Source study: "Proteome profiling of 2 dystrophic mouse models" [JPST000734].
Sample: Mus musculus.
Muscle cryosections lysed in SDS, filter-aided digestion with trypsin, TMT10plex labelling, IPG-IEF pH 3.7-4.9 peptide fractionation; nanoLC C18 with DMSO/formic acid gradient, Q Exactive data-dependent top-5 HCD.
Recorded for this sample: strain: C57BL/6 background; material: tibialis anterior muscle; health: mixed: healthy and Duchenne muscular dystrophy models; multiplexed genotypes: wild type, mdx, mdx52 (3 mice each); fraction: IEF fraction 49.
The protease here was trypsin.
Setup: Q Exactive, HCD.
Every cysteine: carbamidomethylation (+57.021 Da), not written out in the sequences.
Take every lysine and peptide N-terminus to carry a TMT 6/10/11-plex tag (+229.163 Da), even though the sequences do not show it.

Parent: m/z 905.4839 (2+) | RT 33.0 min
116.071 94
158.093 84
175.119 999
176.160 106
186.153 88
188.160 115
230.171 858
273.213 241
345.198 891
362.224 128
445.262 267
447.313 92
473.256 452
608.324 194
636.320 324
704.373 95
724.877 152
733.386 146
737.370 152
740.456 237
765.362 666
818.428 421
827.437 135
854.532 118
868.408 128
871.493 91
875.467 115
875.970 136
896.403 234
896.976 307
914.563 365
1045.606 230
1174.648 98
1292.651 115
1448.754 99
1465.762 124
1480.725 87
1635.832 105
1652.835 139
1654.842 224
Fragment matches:
158.093	y1-17
175.119	y1
230.171	cleaved tag
345.198	b1
445.262	a2
473.256	b2
608.324	a3
636.320	b3
704.373	b8^2
724.877	y10-17^2
733.386	y10^2
737.370	a4
740.456	PGKLD internal
765.362	b4
818.428	b10^2
868.408	a5
896.403	b5
896.976	parent-17^2
914.563	y6
1045.606	y7
1174.648	y8
1448.754	y10-17
1465.762	y10
Candidate sequences: {"DQYEMPGKLDR": 0.99}
Modified residues: only the fixed ones | Formula: C73[13C]8H130N18[15N]2O24S | Monoisotopic mass: 1808.9497 Da | Error: +2.0 ppm | Bond coverage: 7 of 10 | Species: Mus musculus | Residues whose order the peaks leave open: P6-K8, L9-D10